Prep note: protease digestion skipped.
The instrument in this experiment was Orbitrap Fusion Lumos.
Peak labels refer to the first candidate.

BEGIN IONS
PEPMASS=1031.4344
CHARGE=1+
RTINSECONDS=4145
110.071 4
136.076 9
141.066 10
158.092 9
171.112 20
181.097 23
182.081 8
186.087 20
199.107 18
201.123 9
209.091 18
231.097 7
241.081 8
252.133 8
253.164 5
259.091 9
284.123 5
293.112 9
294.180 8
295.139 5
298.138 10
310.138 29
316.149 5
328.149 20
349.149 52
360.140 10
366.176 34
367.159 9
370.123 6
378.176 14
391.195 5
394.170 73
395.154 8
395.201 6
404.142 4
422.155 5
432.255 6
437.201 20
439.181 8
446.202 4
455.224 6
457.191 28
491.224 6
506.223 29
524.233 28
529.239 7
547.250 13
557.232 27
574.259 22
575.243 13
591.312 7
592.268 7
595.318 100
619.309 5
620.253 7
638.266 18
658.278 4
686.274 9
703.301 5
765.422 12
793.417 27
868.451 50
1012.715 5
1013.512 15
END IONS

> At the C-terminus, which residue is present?
Tyrosine (Y).

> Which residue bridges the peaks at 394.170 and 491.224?
The gap amounts to 97.054; the matching residue is proline (P) at residue mass 97.053.

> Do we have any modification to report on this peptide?
Yes. Mods: cyclisation to pyroglutamate on the N-terminus.

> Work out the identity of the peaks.
182.081 [y1 +Y], 638.266 [y5], 209.091 [b2 +[-17.0265]-QP], 394.170 [b4 +AN], 491.224 [b5 +P], 592.268 [b6 +T], 293.112 [y2-H2O], 422.155 [y3-H2O], 620.253 [y5-H2O], 574.259 [b6-H2O], 575.243 [b6-NH3], 703.301 [b7-H2O], 181.097 [a2], 252.133 [a3], 366.176 [a4], 310.138 [int PTE-H2O], 328.149 [int PTE], 360.140 [int TEE], 457.191 [int PTEE], 136.076 [Y immonium]

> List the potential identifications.
[-17.0265]-QPANPTEEY (high, 99%)

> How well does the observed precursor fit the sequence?
The theoretical value, m/z 1031.4316, yields a relative error of +2.7 ppm.

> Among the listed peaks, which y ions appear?
y1 and y5.